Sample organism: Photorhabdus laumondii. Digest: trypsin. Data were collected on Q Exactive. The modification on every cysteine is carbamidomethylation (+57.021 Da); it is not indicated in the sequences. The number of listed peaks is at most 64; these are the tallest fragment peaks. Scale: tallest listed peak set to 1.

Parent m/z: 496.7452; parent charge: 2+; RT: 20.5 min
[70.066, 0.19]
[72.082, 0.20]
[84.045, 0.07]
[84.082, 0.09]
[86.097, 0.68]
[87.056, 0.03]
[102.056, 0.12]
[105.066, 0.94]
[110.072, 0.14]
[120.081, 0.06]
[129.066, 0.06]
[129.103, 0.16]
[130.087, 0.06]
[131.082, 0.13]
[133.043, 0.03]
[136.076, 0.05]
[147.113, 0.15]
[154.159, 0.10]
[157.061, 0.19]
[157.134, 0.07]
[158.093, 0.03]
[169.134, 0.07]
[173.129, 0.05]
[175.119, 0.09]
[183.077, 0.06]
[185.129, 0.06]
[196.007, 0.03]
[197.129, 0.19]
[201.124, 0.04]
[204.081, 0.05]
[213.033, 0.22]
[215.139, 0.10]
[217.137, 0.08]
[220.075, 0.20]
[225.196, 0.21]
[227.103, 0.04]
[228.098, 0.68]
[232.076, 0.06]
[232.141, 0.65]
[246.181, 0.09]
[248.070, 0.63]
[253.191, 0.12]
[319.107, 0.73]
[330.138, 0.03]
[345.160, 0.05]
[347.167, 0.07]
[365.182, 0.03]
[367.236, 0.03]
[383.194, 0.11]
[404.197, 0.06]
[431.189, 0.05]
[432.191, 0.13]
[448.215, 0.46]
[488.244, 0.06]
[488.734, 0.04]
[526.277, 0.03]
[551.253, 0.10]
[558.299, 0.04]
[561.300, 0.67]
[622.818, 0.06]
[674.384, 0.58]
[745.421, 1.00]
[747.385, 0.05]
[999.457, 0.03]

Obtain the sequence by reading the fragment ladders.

Precursor neutral mass is 991.476 Da (m/z 496.7452, charge state 2+).

y fragments, read from the C-terminus, starting with one water and one proton (19.018):
y1 175.119: +156.101 = R
y2 232.141: +57.022 = G
y3 347.167: +115.026 = D
y4 448.215: +101.048 = T
y5 561.300: +113.085 = L/I
y6 674.384: +113.084 = L/I
y7 745.421: +71.037 = A
End of the y ladder to MH+: 247.06 = perhaps C(+57.02) + S (order unknown)

b series, read from the N-terminus, starting from a proton (1.007):
b2 248.070: +247.063 = perhaps C(+57.02) + S (order unknown)
b3 319.107: +71.037 = A
b4 432.191: +113.084 = L/I

Reading, N- to C-terminus: [247.063 Da]ALLTDGR (unresolved stretches are given as masses). I and L are not distinguished.

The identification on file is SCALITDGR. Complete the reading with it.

247.063 = SC(cam) (calculated 247.063)
Peptide mass: 991.476 Da (calculated).

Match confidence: 0.99
Peak assignments: 86.097 [imm L/I]; 133.043 [imm C(cam)]; 157.134 [internal AL-CO]; 158.093 [y1-NH3]; 175.119 [y1]; 185.129 [internal AL]; 197.129 [internal IT-H2O]; 204.081 [internal CA-CO]; 215.139 [internal IT]; 220.075 [a2]; 232.076 [internal CA]; 232.141 [y2]; 248.070 [b2]; 319.107 [b3]; 330.138 [y3-NH3]; 345.160 [internal CAL]; 347.167 [y3]; 404.197 [a4]; 431.189 [y4-NH3]; 432.191 [b4]; 448.215 [y4]; 561.300 [y5]; 674.384 [y6]; 745.421 [y7]